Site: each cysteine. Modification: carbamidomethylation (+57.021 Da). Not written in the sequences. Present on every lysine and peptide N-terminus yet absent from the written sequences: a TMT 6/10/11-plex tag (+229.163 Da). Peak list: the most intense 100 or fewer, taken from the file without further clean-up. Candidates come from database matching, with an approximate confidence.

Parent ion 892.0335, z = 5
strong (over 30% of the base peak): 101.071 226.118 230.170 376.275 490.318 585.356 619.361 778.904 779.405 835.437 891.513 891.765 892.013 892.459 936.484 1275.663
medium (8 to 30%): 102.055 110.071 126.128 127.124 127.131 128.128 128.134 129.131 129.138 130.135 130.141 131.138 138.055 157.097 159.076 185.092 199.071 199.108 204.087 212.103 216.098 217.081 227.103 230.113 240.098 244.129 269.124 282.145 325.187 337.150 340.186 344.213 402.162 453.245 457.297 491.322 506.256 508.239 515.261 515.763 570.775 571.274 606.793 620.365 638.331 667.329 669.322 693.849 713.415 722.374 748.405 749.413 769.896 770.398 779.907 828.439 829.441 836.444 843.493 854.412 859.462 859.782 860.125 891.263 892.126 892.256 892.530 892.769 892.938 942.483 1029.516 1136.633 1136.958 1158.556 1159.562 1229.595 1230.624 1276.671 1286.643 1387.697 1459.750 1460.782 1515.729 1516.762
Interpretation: NIQQDNSEAGTQPQVQTDGQQTSQSPPSPELTSEENK
Probability correct: 0.99
Calculated mass: 4455.1315 Da
Error: -0.1 ppm
Explained intensity: 69%
Protein: Heat shock protein 105 kDa (Hsph1, Q66HA8)
Protein positions: 531-567
Residues whose order the peaks leave open: G10-Q12, P13-S25, P27-S28, P29-L31
Peaks accounted for:
101.071,immonium Q
102.055,immonium E
126.128,reporter ion
127.124,reporter ion
127.131,reporter ion
128.128,reporter ion
128.134,reporter ion
129.131,reporter ion
129.138,reporter ion
130.135,reporter ion
130.141,reporter ion
131.138,reporter ion
157.097,SP-CO internal
159.076,GT internal
185.092,SP internal
199.071,SE-H2O internal
199.108,PE-CO internal
212.103,TQ-H2O internal
216.098,SQ internal
217.081,SE internal
226.118,QP internal
227.103,PE internal
230.113,TQ internal
230.170,cleaved tag
282.145,SPP internal
325.187,PQV internal
340.186,PEL internal
344.213,b1+
376.275,y1+
402.162,NSEA internal
453.245,QPQV internal
457.297,b2+
490.318,y2+
491.322,y2+ isotope
508.239,PPSPE internal
585.356,b3+
619.361,y3+
620.365,y3+ isotope
638.331,y9++
669.322,PQVQTD internal
713.415,b4+
748.405,y4+
749.413,y4+ isotope
769.896,y12-H2O++
770.398,y12-H2O++ isotope
778.904,y12++
779.405,y12++ isotope
779.907,y12++ 2nd isotope
828.439,b5+
829.441,b5+ isotope
835.437,y5+
836.444,y5+ isotope
936.484,y6+
942.483,b6+
1029.516,b7+
1158.556,b8+
1159.562,b8+ isotope
1229.595,b9+
1275.663,y9+
1276.671,y9+ isotope
1459.750,y11+
1515.729,b12+

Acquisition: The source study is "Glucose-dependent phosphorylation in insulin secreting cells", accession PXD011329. The sample was sourced from Rattus norvegicus. Experimental condition: strain: INS-1E; material: cell lysate; medium: Krebs-Ringer bicarbonate HEPES buffer; extract: TiO2 phosphopeptide-enriched; multiplexed conditions: high glucose 16.7 mM and low glucose 2.5 mM at 5, 30 and 60 min. The peptides come from proteins digested with trypsin. Spectrometer: LTQ Orbitrap Elite.